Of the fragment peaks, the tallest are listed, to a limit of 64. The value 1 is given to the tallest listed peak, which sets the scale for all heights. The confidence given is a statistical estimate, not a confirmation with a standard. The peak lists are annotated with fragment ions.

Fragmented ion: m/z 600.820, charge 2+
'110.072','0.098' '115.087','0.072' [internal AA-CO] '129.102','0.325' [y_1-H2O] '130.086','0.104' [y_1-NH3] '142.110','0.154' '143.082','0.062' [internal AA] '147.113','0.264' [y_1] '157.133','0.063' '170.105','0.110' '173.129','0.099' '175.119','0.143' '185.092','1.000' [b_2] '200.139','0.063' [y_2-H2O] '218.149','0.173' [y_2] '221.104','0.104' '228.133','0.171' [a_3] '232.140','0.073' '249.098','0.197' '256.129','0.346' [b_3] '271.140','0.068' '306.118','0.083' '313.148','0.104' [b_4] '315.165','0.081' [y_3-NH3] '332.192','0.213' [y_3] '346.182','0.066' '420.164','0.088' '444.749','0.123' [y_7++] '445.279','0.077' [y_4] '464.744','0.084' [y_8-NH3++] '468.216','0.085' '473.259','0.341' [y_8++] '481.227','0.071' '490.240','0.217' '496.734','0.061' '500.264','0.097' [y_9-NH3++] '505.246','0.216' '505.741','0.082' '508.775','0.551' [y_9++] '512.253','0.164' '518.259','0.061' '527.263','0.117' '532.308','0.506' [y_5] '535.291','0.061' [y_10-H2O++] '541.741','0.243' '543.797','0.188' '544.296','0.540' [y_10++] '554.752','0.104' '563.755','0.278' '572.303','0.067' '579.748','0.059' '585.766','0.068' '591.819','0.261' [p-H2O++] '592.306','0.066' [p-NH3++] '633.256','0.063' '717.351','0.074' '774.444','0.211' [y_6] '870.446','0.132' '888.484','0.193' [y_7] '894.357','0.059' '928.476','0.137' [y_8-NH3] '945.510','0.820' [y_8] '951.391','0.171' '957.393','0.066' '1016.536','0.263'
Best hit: (+42.01)-AAAGNK(+114.04)SINAK
Certainty: near certain, 99%
PTMs: acetylation on the N-terminus and a diglycine remnant of ubiquitin on K6; Molecular formula: C49H85N17O18; Backbone bonds with an ion: 10 of 10; Observed mass: 1199.625 Da; Stretches of unproven order: none

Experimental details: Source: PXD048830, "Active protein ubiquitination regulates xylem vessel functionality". The biological material was derived from Arabidopsis thaliana. The sample: material: seedling; treatment: dexamethasone (DEX); dose: 10 uM; time: 6 h; medium: Murashige and Skoog medium; extract: ubiquitin remnant (K-ε-GG) peptide immunoprecipitation. The proteins underwent trypsin digestion. Instrument = Q Exactive Plus; fragmentation = HCD.